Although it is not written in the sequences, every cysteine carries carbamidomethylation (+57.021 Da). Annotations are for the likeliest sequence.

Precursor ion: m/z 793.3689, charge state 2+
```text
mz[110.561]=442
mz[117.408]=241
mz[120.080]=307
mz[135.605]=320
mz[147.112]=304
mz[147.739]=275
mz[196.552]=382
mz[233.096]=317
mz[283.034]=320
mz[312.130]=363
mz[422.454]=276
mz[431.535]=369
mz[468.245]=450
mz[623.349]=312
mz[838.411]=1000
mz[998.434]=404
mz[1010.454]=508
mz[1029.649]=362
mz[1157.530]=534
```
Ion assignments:
147.112: y1+
468.245: y4+
838.411: y7+
1010.454: y9+
1157.530: y10+
312.130: b4-H2O+
120.080: imm(F)
Leading candidate: AGNSVFGDPCLGTYK
Assignment confidence: 90%
Modifications: only the fixed ones
Precursor error: -0.6 ppm
Explained intensity: 46%
Bonds covered: 5 of 14
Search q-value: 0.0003
Source protein: SUEL-type lectin domain-containing protein (LOC115584335, A0A671U3B8)
Residues: 215-229
Species: Sparus aurata
Neutral mass: 1584.723 Da
Order not fixed by the main ion series: A1-V5, G7-D8, P9-L11, G12-Y14

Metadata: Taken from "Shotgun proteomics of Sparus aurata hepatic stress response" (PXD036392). The origin of the sample is Sparus aurata. Sample details: material: liver; trial: net handling; time: 45 days. Proteins were subjected to digestion with trypsin. The spectra were recorded on Q Exactive.